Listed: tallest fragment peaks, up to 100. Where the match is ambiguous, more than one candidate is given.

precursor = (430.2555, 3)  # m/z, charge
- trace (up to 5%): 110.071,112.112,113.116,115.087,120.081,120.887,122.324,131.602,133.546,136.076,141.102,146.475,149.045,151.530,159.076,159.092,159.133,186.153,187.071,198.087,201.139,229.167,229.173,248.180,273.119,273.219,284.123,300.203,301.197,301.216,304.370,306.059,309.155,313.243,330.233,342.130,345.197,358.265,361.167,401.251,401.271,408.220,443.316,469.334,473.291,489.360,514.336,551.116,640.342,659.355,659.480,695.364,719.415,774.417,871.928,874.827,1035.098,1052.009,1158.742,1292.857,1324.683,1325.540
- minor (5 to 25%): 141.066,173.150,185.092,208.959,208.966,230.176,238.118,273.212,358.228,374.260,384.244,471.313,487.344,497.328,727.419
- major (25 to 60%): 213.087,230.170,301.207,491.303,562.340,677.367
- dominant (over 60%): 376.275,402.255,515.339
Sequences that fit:
- (tmt)-ATLPDADK(tmt) | 99%
Molecular formula: C51[13C]8H99N11[15N]2O18
Calculated monoisotopic mass: 1287.7440 Da
Intensity explained: 76%
Backbone bonds with an ion: 7 of 7
Protein's organism: Homo sapiens
Neutral mass: 1287.745 Da
Order not shown by the fragments: none
Peak annotations: b2 = 402.26, y1 = 376.28, b3 = 515.34, cleaved tag = 230.17, b1 = 301.21, y2 = 491.30, internal PD = 213.09, y4 = 677.37, y3 = 562.34, a3 = 487.34, a2 = 374.26, a1 = 273.21, internal PD-CO = 185.09, b5 = 727.42, b2-H2O = 384.24, b3-H2O = 497.33, y4-H2O = 659.36, internal DA = 187.07, internal PDA = 284.12, internal DA-CO = 159.08, y2-H2O = 473.29, y5 = 774.42, y1-H2O = 358.27

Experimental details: Material from Homo sapiens was analysed. Recorded for this sample: run type: fraction series; material: cells; fraction: 3. Digested with trypsin. For these measurements the instrument was Q Exactive HF and fragmentation was done by HCD.